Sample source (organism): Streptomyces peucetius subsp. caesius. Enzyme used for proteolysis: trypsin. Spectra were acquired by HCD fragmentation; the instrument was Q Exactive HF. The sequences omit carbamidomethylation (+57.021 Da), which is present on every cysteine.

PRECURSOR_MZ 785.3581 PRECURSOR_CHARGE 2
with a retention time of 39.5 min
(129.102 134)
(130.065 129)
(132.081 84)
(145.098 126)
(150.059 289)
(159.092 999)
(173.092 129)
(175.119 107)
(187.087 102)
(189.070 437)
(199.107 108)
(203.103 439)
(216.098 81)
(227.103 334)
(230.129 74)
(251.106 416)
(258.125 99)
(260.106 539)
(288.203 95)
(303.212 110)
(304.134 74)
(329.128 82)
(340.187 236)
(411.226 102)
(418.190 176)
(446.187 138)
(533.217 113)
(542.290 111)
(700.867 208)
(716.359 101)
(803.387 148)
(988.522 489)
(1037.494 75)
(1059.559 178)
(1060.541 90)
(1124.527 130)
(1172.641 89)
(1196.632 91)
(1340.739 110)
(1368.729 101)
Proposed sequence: MGAWSADSKTNVATM
Assignment confidence: good
Matched intensity: 51% | Backbone bonds with an ion: 6 of 14 | Source protein: Isocitrate dehydrogenase [NADP] (OGH68_02870, A0ABY6I0M4) | Location: 162-176 | Taxon: Streptomyces peucetius | Termini: one end was not made by the enzyme
Fragment ions:
(129.102 134) "?"
(130.065 129) "?"
(132.081 84) "?"
(145.098 126) "int. AT-CO"
(150.059 289) "y1"
(159.092 999) "immonium W"
(173.092 129) "int. AT"
(175.119 107) "?"
(187.087 102) "?"
(189.070 437) "b2"
(199.107 108) "?"
(203.103 439) "?"
(216.098 81) "int. TN"
(227.103 334) "?"
(230.129 74) "int. AW-CO"
(251.106 416) "y2"
(258.125 99) "int. AW"
(260.106 539) "b3"
(288.203 95) "?"
(303.212 110) "?"
(304.134 74) "y3-H2O"
(329.128 82) "?"
(340.187 236) "?"
(411.226 102) "?"
(418.190 176) "a4"
(446.187 138) "b4"
(533.217 113) "b5"
(542.290 111) "?"
(700.867 208) "?"
(716.359 101) "?"
(803.387 148) "?"
(988.522 489) "?"
(1037.494 75) "y10"
(1059.559 178) "?"
(1060.541 90) "?"
(1124.527 130) "y11"
(1172.641 89) "?"
(1196.632 91) "?"
(1340.739 110) "?"
(1368.729 101) "?"